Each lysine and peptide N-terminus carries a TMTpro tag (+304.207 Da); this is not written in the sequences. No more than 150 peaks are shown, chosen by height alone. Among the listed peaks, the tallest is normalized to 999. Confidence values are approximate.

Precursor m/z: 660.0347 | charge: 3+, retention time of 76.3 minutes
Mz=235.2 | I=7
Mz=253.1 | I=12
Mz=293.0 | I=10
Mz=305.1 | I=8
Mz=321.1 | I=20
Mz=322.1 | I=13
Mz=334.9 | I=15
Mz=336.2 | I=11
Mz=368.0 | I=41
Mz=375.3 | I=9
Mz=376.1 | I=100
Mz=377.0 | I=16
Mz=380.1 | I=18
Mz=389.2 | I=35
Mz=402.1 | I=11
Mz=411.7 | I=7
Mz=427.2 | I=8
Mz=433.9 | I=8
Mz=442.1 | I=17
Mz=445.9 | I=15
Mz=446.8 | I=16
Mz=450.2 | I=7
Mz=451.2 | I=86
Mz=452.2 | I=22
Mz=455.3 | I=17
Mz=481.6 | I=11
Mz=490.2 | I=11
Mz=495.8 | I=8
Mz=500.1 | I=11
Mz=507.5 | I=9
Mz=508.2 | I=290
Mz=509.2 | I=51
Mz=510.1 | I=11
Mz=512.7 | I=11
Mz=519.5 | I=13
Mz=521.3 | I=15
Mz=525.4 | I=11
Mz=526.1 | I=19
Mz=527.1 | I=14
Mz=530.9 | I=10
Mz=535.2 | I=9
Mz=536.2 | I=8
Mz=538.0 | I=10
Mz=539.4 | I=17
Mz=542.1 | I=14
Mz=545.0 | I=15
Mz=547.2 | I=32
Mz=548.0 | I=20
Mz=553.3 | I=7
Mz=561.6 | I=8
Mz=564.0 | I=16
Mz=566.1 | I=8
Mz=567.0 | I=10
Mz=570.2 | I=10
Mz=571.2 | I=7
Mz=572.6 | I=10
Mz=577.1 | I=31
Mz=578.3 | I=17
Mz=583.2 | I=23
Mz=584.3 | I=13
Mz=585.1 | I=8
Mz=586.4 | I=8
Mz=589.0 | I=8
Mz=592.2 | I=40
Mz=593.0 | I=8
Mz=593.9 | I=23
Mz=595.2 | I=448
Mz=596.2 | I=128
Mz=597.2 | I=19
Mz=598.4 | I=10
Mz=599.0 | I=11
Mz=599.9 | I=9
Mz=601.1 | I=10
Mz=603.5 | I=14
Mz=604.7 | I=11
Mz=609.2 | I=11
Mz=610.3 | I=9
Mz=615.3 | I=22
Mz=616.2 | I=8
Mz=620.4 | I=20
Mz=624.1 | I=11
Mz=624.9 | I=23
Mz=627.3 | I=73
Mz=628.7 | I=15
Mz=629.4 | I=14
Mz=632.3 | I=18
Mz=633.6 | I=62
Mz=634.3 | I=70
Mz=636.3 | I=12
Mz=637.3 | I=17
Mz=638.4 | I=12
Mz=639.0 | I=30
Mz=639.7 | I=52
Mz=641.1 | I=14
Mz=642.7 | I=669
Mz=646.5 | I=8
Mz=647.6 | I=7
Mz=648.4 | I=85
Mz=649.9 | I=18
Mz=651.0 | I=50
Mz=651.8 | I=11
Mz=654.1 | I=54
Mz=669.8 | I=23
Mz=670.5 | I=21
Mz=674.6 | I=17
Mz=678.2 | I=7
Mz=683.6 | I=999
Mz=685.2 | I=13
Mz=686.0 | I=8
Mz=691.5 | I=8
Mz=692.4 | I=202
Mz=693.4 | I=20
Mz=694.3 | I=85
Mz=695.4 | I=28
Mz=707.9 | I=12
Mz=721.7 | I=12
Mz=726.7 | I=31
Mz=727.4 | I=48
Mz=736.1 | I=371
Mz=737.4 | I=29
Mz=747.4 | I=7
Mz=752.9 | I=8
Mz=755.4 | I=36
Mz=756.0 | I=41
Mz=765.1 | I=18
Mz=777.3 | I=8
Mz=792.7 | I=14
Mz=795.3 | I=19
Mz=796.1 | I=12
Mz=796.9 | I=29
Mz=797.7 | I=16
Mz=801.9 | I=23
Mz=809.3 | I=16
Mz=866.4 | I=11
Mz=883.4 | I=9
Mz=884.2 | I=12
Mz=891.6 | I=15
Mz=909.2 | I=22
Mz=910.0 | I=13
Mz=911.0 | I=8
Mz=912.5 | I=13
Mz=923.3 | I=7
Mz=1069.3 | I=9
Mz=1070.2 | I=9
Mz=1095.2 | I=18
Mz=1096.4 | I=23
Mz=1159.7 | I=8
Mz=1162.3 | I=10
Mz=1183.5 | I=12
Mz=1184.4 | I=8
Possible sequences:
  APPPESWNTVSGK | 0.99
Mods: only the fixed ones
Calculated mass: 1977.0817 Da
Precursor error: +0.3 ppm
Intensity explained: 61%
Precursor neutral mass: 1977.082 Da
Order taken from the database: P2-T9
Peak labels:
451.2: y1
508.2: y2
595.2: y3
694.3: y4
801.9: y12++
376.1: b1
642.7: b9++
692.4: b10++
736.1: b11++
683.6: b10-H2O++
726.7: b11-H2O++
755.4: b12-H2O++
377.0: b1 isotope
452.2: y1 isotope
509.2: y2 isotope
596.2: y3 isotope
695.4: y4 isotope

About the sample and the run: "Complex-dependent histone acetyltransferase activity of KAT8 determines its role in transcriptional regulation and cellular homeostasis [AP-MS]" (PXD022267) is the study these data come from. The sample analysed here came from Homo sapiens. Sample details: strain: THP-1; material: cells, anti-FLAG immunoprecipitate; treatment: anti-FLAG pull-down; mixed bait: parental, FLAG-KANSL2, FLAG-KANSL3, FLAG-KAT8. The enzyme used for digestion was trypsin. Fragmentation was carried out by CID, with Orbitrap Fusion Lumos as the instrument. Fragment m/z values are accurate only to about 0.5.